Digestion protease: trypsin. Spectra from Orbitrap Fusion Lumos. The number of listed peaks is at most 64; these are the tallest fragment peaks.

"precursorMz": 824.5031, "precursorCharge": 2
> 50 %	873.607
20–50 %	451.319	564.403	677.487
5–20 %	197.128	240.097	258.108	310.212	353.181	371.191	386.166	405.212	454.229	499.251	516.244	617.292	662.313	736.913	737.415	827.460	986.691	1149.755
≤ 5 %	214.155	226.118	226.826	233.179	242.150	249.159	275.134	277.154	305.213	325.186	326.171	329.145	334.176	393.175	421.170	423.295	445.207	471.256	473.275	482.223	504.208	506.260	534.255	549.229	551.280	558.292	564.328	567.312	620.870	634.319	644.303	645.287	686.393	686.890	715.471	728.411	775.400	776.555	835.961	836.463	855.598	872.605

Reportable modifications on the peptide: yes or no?
Yes. The peptide carries the following: a TMTpro tag on K12.

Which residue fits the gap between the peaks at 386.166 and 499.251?
Gap: 113.085 | Match: leucine or isoleucine (L/I) | Residue mass: 113.084

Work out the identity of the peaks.
y5 873.607, y1 451.319, y3 677.487, y2 564.403, b3 258.108, b4 386.166, b5 499.251, b6 662.313, IPV internal 310.212, y6 986.691, y7 1149.755, QIY internal 405.212, EQI-18 internal 353.181, EQI internal 371.191, PV internal 197.128, b3-18 240.097, y4 776.555, IY internal 277.154, QI internal 242.150, EQIY internal 534.255, a5 471.256, b5-17 482.223, a6 634.319, IY-28 internal 249.159, b6-18 644.303, cleaved tag 305.213, AEQ internal 329.145, IPVL internal 423.295, YIPV internal 473.275, b6-17 645.287, b7 775.400, QI-28 internal 214.155

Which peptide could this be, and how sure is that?
GAEQIYIPVLIK(+304.21) - 99%

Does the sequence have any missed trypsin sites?
No missed cleavages.